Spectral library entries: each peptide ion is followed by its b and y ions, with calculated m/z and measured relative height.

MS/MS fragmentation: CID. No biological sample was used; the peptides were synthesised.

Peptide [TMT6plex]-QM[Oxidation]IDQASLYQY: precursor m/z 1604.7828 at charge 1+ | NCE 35
505.264 4 b2
618.348 6 b3
733.375 49 b4
861.434 20 b5
872.415 1 y7
932.471 42 b6
1019.503 31 b7
1132.587 55 b8
1247.561 1 y10
1295.650 99 b9
1423.709 100 b10

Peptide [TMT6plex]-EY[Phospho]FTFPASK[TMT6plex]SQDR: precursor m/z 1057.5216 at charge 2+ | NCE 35
359.213 8 b1
418.204 2 y3
475.267 16 y6++
505.237 13 y4
559.312 1 y8++
602.242 9 b2
632.846 1 y9++
683.370 1 y10++
749.311 13 b3
756.904 4 y11++
805.407 3 b9++
848.923 1 b10++
850.359 9 b4
862.494 10 y5
878.419 13 y12++
912.952 10 b11++
949.526 17 y6
970.466 34 b12++
997.427 36 b5
1020.564 13 y7
1094.480 2 b6
1117.616 100 y8
1165.517 10 b7
1252.549 2 b8
1264.685 20 y9
1365.732 11 y10
1512.801 9 y11
1609.807 2 b9
1755.830 5 y12
1824.897 4 b11
1939.924 44 b12

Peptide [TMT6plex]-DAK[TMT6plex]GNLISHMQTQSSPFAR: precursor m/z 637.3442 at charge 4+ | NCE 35
197.116 2 y3++
245.642 3 y4++
246.156 2 y2
289.158 2 y5++
332.674 2 y6++
345.197 11 b1
387.250 4 b3++
393.224 4 y3
415.760 6 b4++
416.234 4 b2
430.540 5 y11+++
447.227 11 y8++
459.551 47 y12+++
465.610 34 b9+++
472.782 19 b5++
490.277 28 y4
497.245 4 y13+++
509.290 53 b10+++
511.257 5 y9++
529.324 49 b6++
551.976 83 b11+++
572.954 18 y15+++
576.777 21 y10++
577.309 30 y5
585.866 93 b7++
591.962 27 y16+++
628.345 68 b13+++
629.382 81 b8++
645.306 12 y11++
657.356 16 b14+++
664.341 52 y6
686.367 11 b15+++
688.822 24 y12++
697.911 100 b9++
718.717 19 b16+++
734.727 27 y18+++
745.364 5 y13++
763.432 32 b10++
767.740 29 b17+++
773.492 11 b3
791.419 23 b18+++
792.400 49 y7
801.906 5 y14++
827.461 16 b11++
830.514 3 b4
858.928 5 y15++
877.985 46 b12++
887.439 4 y16++
893.448 64 y8
942.014 1 b13++
944.557 1 b5
985.530 1 b14++
1021.506 30 y9
1057.641 2 b6
1101.586 2 y18++
1152.547 11 y10
1170.725 3 b7
1257.757 2 b8

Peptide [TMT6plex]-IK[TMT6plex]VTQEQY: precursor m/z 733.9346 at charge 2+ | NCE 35
310.140 1 y2
343.254 4 b1
450.818 6 b4++
514.847 10 b5++
579.368 53 b6++
643.398 100 b7++
668.289 1 y5
700.512 6 b2
799.581 6 b3
900.628 5 b4
1028.687 6 b5
1124.615 7 y7
1157.729 8 b6

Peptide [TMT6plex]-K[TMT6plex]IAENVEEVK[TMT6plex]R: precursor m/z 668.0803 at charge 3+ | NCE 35
266.692 4 y2++
294.218 7 b1++
316.226 18 y3++
350.760 11 b2++
380.748 43 y4++
386.278 14 b3++
445.269 11 y5++
450.800 29 b4++
494.803 11 y6++
507.821 46 b5++
532.377 4 y2
551.825 96 y7++
557.355 21 b6++
587.428 25 b1
616.346 79 y8++
621.877 54 b7++
631.445 14 y3
651.864 32 y9++
686.398 21 b8++
700.512 14 b2
708.406 39 y10++
735.932 11 b9++
760.488 18 y4
771.549 11 b3
889.530 21 y5
900.592 57 b4
914.561 100 b10++
988.599 7 y6
1014.635 11 b5
1102.642 7 y7
1113.703 7 b6
1231.684 4 y8
1242.746 18 b7
1302.721 7 y9
1371.788 11 b8
1415.806 7 y10
1470.857 4 b9

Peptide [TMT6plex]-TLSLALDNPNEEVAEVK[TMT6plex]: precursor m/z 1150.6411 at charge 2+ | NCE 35
331.218 2 b1
376.276 14 y1
444.302 10 b2
475.344 15 y2
531.334 16 b3
604.387 11 y3
644.418 21 b4
675.424 16 y4
715.455 40 b5
774.492 11 y5
828.539 27 b6
828.936 7 y13++
885.478 3 y14++
903.535 11 y6
943.566 100 b7
1032.578 4 y7
1057.609 40 b8
1243.673 49 y9
1268.705 3 b10
1357.716 77 y10
1397.747 7 b11
1472.743 27 y11
1526.790 8 b12
1585.827 21 y12
1625.858 10 b13
1656.864 19 y13
1696.896 6 b14
1769.948 5 y14
1825.938 10 b15
1856.980 8 y15
1925.006 11 b16
1970.064 3 y16

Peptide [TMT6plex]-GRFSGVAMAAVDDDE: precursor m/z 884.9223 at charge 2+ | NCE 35
443.293 2 b2
452.764 5 b7++
493.141 1 y4
518.284 12 b8++
553.803 18 b9++
589.321 26 b10++
590.361 14 b3
592.210 2 y5
638.855 20 b11++
663.247 2 y6
677.393 2 b4
696.369 83 b12++
734.284 3 y7
753.882 82 b13++
811.396 100 b14++
833.483 9 b6
865.324 3 y8
904.520 7 b7
1035.430 9 y10
1106.598 8 b9
1177.635 9 b10
1276.703 4 b11
1391.730 1 b12